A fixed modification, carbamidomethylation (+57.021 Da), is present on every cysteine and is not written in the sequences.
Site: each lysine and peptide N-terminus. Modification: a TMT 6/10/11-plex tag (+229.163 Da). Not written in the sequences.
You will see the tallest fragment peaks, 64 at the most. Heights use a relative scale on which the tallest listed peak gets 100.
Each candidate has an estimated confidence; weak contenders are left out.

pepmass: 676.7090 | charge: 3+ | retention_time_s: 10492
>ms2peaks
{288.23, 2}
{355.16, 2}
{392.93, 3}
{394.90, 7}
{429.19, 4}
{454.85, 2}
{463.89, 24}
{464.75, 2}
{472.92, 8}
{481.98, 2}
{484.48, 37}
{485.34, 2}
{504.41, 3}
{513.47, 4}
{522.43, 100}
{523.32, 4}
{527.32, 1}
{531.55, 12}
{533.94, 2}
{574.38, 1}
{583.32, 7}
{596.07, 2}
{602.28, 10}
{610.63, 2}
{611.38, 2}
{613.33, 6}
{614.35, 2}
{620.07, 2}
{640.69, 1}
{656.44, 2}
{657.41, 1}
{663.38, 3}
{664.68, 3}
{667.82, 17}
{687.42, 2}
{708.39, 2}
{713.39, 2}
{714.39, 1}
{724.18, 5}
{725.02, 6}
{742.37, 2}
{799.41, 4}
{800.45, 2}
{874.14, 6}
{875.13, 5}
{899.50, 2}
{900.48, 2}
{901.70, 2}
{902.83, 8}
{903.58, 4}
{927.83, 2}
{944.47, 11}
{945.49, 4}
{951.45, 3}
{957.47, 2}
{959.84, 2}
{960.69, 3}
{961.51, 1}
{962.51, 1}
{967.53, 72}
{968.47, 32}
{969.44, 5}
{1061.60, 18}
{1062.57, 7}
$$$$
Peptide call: GSSLLTSSVPAGEPLDIR (very strong)
Formula: C85[13C]4H151N22[15N]O30
Calculated mass: 2027.1102 Da
Mass error: -2.5 ppm
Share of listed intensity explained: 62%
Cleavages seen: 6 of 17
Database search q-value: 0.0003
Peptide ends: one end was not made by the enzyme
Labelled peaks:
| m/z | ion |
|---|---|
| 288.23 | y2 |
| 484.48 | y9^2 |
| 522.43 | b9-H2O^2 |
| 531.55 | b9^2 |
| 574.38 | b4 |
| 613.33 | y5 |
| 614.35 | y5+i |
| 687.42 | b5 |
| 799.41 | y7 |
| 800.45 | y7+i |
| 944.47 | b8-H2O |
| 945.49 | b8-H2O+i |
| 967.53 | y9 |
| 968.47 | y9+i |
| 1061.60 | b9 |
| 1062.57 | b9+i |

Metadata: The sample comes from Rattus norvegicus. Sample details: strain: Han Wistar (RjHan:WI); time: 12 weeks on diet; diet: CDAA and CSAA animals mixed in one TMT plex. Enzyme used for proteolysis: trypsin. Instrument = Orbitrap Fusion Lumos; fragmentation = CID. The fragment scans are low resolution (about ±0.5 m/z).